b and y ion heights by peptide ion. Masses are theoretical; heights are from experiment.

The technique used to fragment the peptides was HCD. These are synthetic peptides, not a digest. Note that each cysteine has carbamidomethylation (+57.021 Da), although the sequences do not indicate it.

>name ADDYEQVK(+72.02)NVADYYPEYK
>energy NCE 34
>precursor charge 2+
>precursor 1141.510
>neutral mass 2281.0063
mz  height  annotation
147.11  0.066  y1
187.07  0.067  b2
302.10  0.310  b3
310.18  0.491  y2
439.22  0.031  y3
465.16  0.053  b4
536.27  1.000  y4
594.20  0.069  b5
699.33  0.227  y5
722.26  0.087  b6
821.33  0.064  b7
862.40  0.115  y6
977.43  0.081  y7
1021.45  0.027  b8
1048.46  0.151  y8
1048.48  0.151  y16++
1147.53  0.071  y9
1234.56  0.027  b10
1261.57  0.094  y10
1461.69  0.081  y11
1560.76  0.028  y12

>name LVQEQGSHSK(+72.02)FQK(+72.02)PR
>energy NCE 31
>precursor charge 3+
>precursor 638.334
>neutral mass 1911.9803
mz  height  annotation
175.12  0.602  y1
213.16  0.890  b2
272.17  0.772  y2
300.68  0.052  y4++
341.22  0.244  b3
374.21  0.013  y5++
470.26  0.071  b4
472.29  0.397  y3
517.79  0.073  y7++
586.31  0.507  y8++
600.35  0.228  y4
655.34  0.039  b6
658.34  0.621  y10++
721.36  0.149  b12++
722.37  0.453  y11++
747.41  0.467  y5
786.89  0.762  y12++
850.92  1.000  y13++
900.46  0.412  y14++
947.53  0.427  y6
1034.56  0.602  y7
1166.58  0.043  b10
1171.62  0.156  y8
1258.65  0.157  y9
1315.68  0.312  y10
1443.73  0.012  y11

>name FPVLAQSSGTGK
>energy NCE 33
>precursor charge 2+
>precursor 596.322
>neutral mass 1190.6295
mz  height  annotation
147.11  0.546  y1
204.13  0.081  y2
245.13  0.566  b2
305.18  0.067  y3
344.20  0.207  b3
362.20  0.152  y4
449.24  0.125  y5
457.28  0.067  b4
522.79  0.441  y11++
536.27  0.336  y6
664.33  0.291  y7
735.36  0.782  y8
830.44  0.075  b8
848.45  1.000  y9
947.52  0.586  y10
1044.57  0.130  y11

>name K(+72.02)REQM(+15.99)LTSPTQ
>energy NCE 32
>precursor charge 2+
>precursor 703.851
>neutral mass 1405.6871
mz  height  annotation
147.08  1.000  y1
248.12  0.445  y2
345.18  0.967  y3
357.22  0.033  b2
381.18  0.084  b5++
432.21  0.255  y4
437.73  0.068  b6++
486.27  0.058  b3
488.25  0.078  b7++
531.77  0.092  b8++
533.26  0.053  y5
614.33  0.051  b4
761.36  0.053  b5
874.45  0.176  b6
975.49  0.307  b7
1062.52  0.900  b8
1260.63  0.085  b10

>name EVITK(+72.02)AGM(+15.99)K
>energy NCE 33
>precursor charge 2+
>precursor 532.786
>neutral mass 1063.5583
mz  height  annotation
147.11  0.331  y1
229.12  0.039  b2
294.15  0.246  y2
362.19  0.016  y6++
422.21  0.198  y4
622.32  1.000  y5
723.37  0.684  y6
836.45  0.286  y7
935.52  0.060  y8

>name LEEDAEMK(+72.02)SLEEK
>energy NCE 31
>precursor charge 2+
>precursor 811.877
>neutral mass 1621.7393
mz  height  annotation
147.11  0.258  y1
243.13  1.000  b2
276.16  0.233  y2
372.18  0.151  b3
405.20  0.087  y3
468.74  0.038  y7++
487.20  0.100  b4
518.28  0.234  y4
558.24  0.143  b5
568.78  0.002  y9++
605.31  0.486  y5
687.28  0.028  b6
755.33  0.008  y12++
805.43  0.394  y6
818.32  0.006  b7
936.47  0.530  y7
1018.44  0.015  b8
1065.51  0.314  y8
1105.47  0.031  b9
1136.55  0.241  y9
1251.58  0.224  y10
1380.62  0.269  y11
1509.66  0.059  y12

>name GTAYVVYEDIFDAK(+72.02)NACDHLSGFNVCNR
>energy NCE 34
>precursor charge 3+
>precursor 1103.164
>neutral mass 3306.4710
mz  height  annotation
175.12  0.638  y1
230.11  1.000  b3
393.18  0.979  b4
492.25  0.835  b5
591.31  0.375  b6
832.36  0.250  y14++
1025.45  0.573  y17++
1663.71  0.304  y14

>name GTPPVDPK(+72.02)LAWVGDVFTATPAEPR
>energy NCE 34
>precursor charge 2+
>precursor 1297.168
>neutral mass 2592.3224
mz  height  annotation
175.12  0.376  y1
272.17  1.000  y2
353.18  0.088  b4
401.21  0.058  y3
569.30  0.544  y5
670.35  0.195  y6
741.39  0.166  y7
842.44  0.104  y8
989.51  0.132  y9
1048.57  0.067  b10
1088.57  0.470  y10
1218.13  0.104  y22++
1260.62  0.749  y12
1359.69  0.398  y13
1545.77  0.389  y14
1616.81  0.338  y15
1729.89  0.103  y16